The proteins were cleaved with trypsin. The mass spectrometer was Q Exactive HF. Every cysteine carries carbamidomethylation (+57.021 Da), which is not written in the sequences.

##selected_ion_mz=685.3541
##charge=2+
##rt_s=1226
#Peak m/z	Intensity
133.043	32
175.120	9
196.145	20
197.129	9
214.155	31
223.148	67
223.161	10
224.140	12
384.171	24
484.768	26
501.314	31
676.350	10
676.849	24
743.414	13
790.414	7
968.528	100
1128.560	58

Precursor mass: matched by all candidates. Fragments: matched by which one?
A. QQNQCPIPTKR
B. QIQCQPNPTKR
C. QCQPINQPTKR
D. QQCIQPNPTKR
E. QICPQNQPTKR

E

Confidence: 0.99
Identified fragments: 968.528: y8; 1128.560: y9; 133.043: imm C(cam); 501.314: y4; 214.155: a2; 484.768: y8++; 384.171: b3-H2O; 743.414: y6; 224.140: b2-H2O; 676.350: parent-H2O++; 175.120: y1